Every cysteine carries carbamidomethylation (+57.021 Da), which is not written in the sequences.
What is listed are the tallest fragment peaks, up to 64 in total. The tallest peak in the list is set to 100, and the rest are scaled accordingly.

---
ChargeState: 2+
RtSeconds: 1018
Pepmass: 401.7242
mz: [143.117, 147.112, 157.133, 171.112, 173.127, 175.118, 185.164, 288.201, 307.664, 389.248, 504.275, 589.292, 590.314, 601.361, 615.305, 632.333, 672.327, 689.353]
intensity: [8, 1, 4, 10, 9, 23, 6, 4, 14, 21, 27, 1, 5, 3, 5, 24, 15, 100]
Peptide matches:
1) LGQDTIR	99%
Mods: none | Formula: C33H59N11O12 | Calculated mass: 801.4345 Da | Mass error: -0.8 ppm | Share of listed intensity explained: 89% | Observed mass: 801.434 Da | Order not fixed by the main ion series: none
Peak assignments: 689.353 -> y6, 504.275 -> y4, 632.333 -> y5, 175.118 -> y1, 389.248 -> y3, 672.327 -> y6-NH3, 307.664 -> y5-H2O++, 171.112 -> b2, 143.117 -> a2, 615.305 -> y5-NH3, 288.201 -> y2

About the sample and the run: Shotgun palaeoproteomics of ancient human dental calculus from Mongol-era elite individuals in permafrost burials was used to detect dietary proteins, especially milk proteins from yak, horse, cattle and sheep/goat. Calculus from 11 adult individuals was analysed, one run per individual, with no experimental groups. Sample details: organism: Homo sapiens; material: dental calculus (archaeological); extract: SP3 protein extraction, trypsin digest. Protease for the digest: trypsin.